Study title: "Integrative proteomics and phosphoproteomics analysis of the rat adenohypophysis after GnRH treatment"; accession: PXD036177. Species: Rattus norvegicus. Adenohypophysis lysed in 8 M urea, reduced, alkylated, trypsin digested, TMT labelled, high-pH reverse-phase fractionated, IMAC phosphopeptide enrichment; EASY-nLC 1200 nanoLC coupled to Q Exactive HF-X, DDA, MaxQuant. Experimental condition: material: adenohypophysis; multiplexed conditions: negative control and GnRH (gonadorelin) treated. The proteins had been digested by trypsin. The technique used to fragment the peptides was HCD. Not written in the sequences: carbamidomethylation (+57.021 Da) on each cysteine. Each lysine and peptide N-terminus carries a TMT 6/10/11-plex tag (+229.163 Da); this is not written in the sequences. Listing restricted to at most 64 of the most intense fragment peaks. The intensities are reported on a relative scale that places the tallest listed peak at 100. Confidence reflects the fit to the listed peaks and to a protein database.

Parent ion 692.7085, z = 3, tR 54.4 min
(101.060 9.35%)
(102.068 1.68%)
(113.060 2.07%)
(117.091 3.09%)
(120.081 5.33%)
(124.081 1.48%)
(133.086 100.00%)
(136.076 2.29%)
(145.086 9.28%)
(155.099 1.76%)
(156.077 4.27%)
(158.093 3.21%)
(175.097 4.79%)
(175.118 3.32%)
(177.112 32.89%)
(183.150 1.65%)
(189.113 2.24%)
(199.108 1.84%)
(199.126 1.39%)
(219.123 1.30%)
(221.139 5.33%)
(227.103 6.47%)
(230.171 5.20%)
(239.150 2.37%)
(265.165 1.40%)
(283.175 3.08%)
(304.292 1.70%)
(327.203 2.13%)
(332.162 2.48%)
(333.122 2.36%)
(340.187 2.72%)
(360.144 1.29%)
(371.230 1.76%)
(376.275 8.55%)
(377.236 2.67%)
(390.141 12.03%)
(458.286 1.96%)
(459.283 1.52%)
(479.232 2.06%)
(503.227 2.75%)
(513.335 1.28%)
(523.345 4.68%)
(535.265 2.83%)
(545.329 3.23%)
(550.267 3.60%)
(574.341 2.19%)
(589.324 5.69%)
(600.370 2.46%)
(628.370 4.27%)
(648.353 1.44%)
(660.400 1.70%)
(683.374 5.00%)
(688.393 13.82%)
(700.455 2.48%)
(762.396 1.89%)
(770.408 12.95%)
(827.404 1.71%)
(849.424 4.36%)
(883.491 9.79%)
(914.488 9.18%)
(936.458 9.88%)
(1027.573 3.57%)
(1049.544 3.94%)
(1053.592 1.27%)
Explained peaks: {"175.118": "y1", "535.265": "y4", "648.353": "y5", "762.396": "y6", "849.424": "y7", "936.458": "y8", "1049.544": "y9", "458.286": "b2", "589.324": "b3", "688.393": "b4", "914.488": "b6", "1027.573": "b7", "158.093": "y1-NH3", "660.400": "a4", "230.171": "intact tag"}
Sequence: IDMVPELLSSNLCSLR
Certainty: 99%
Modifications: only the fixed ones
Calculated monoisotopic mass: 2075.0958 Da
Mass error: +3.8 ppm
Matched intensity: 19%
Backbone bonds with an ion: 11 of 15
Source protein: DIS3 homolog, exosome endoribonuclease and 3'-5' exoribonuclease (Dis3, F7EPZ4)
Location: 605-620
Taxon: Rattus norvegicus
Measured neutral mass: 2075.104 Da